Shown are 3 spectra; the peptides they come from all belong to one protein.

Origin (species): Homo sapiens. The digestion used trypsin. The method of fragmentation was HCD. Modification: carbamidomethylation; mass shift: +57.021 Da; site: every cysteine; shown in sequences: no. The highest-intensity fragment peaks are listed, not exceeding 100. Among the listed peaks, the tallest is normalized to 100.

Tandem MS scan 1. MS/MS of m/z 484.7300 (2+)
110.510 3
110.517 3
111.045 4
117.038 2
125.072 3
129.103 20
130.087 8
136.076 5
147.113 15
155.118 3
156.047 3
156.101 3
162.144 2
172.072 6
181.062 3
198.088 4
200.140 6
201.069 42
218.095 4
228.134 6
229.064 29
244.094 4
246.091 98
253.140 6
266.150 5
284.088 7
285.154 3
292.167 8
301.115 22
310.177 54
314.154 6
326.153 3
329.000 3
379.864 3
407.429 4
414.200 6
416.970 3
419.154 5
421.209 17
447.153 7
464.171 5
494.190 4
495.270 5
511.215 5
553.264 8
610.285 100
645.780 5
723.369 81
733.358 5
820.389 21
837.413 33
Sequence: MNIGNEYK - 99%
Fragment assignments:
mz,ion
129.103,y1-H2O
130.087,y1-NH3
136.076,imm Y
147.113,y1
172.072,internal GN
200.140,internal NI-CO
218.095,a2
228.134,internal NI
229.064,b2-NH3
244.094,internal NE
246.091,b2
285.154,internal NIG
292.167,y2-H2O
301.115,internal GNE
310.177,y2
414.200,internal IGNE
421.209,y3-H2O
553.264,y4
610.285,y5
723.369,y6
820.389,y7-NH3
837.413,y7

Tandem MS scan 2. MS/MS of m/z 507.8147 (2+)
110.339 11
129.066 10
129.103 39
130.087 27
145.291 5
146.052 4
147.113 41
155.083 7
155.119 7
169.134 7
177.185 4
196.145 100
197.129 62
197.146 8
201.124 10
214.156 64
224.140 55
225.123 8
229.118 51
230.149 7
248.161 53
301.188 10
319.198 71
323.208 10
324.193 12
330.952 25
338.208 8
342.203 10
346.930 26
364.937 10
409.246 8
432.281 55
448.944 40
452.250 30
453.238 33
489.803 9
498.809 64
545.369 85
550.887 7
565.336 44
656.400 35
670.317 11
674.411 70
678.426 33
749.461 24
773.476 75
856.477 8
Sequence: QIVEIIATK - 99%
Fragment assignments:
mz,ion
129.103,y1-H2O
130.087,y1-NH3
147.113,y1
201.124,internal VE-CO
214.156,a2
224.140,b2-H2O
225.123,b2-NH3
229.118,internal VE
230.149,y2-H2O
248.161,y2
301.188,y3-H2O
319.198,y3
323.208,b3-H2O
324.193,b3-NH3
342.203,internal IVE
432.281,y4
452.250,b4-H2O
453.238,b4-NH3
498.809,prec-H2O++
545.369,y5
565.336,b5-H2O
656.400,y6-H2O
674.411,y6
678.426,b6-H2O
749.461,b7-H2O
773.476,y7

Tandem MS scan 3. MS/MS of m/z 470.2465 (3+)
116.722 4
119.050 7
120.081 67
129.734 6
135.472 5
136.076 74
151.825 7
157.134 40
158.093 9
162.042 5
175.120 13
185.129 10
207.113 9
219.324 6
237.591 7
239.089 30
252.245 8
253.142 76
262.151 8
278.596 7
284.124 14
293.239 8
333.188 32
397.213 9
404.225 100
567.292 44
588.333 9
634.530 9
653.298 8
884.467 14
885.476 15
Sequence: AINPEGLFYAASR - 99%
Fragment assignments:
mz,ion
120.081,imm F
136.076,imm Y
157.134,a2
158.093,y1-NH3
175.120,y1
185.129,b2
262.151,y2
284.124,internal PEG
333.188,y3
404.225,y4
567.292,y5
884.467,y8
885.476,y8 iso1

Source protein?
Minichromosome maintenance domain-containing protein 2 (MCMDC2, Q4G0Z9).

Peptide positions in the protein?
QIVEIIATK (204-212), MNIGNEYK (243-250), AINPEGLFYAASR (521-533).

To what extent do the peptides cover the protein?
30 out of 681 residues (4%).